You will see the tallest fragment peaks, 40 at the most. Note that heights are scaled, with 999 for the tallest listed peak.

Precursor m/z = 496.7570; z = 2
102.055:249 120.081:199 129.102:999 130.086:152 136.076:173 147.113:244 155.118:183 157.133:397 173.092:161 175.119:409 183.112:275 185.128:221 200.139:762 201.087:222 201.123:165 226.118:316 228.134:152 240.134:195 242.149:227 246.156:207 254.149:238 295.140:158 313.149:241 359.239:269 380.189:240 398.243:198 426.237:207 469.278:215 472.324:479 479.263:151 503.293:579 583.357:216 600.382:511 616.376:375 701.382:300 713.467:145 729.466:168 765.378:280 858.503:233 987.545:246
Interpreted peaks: 147.113 [y1], 765.378 [y6], 228.134 [b2], 469.278 [b4], 129.102 [y1-H2O], 130.086 [y1-NH3], 701.382 [y6-CH4SO], 200.139 [a2], 102.055 [E immonium]
Possible identities:
1. NLLQM(+15.99)TEK (prob. 0.90)
Calculated monoisotopic mass: 991.5008 Da
Precursor mass error: -1.4 ppm
Explained intensity: 30%
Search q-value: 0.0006
Observed mass: 991.499 Da

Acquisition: Biological source: Homo sapiens. Sample conditions: strain: VCaP; material: prostate cancer cell line. Proteins were digested with trypsin. Acquisition details: instrument Q Exactive Plus, fragmentation HCD.